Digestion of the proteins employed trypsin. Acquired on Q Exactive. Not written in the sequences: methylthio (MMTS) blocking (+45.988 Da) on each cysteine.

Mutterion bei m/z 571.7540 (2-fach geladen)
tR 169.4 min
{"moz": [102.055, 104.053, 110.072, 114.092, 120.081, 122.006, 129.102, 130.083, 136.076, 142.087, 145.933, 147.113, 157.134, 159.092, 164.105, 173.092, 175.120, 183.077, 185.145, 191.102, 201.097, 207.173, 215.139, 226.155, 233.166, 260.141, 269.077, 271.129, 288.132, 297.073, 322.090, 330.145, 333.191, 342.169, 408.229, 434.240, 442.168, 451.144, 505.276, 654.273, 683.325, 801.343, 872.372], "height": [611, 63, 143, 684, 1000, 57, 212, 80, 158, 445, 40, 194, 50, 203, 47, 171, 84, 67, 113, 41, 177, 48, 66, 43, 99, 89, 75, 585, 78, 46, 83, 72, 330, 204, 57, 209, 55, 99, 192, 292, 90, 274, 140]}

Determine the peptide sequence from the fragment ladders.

The precursor appears at m/z 571.7540 with charge 2+; its neutral mass is 1141.493 Da.

y series, reading in from the C-terminus, initial value water plus a proton (19.018):
y1 147.113: +128.095 = K
y2 333.191: +186.078 = W
y3 434.240: +101.049 = T
y4 505.276: +71.036 = A
y5 654.273: +148.997 = C(+45.99)
y6 801.343: +147.070 = F
y7 872.372: +71.029 = A
Gap from the last y ion to MH+: 270.13 = a gap that fits N + R (order open)

From a start of one proton (1.007), the b ions read from the N-terminal end:
b1 142.087: +141.080 = V with the terminal +42.01
b2 271.129: +129.042 = E
b3 342.169: +71.040 = A

It matches (ac)-VEAFCATWK, which is 1141.494 Da by calculation.

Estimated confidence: 99%
Assignments:
147.11 → y1 +K
333.19 → y2 +W
434.24 → y3 +T
505.28 → y4 +A
654.27 → y5 +C
801.34 → y6 +F
872.37 → y7 +A
142.09 → b1 +(ac)-V
271.13 → b2 +E
342.17 → b3 +A
129.10 → y1-18
114.09 → a1
173.09 → internal-AT
260.14 → internal-TW-28
269.08 → internal-FC-28
288.13 → internal-TW
297.07 → internal-FC
322.09 → internal-CAT
102.06 → imm(E)
120.08 → imm(F)
159.09 → imm(W)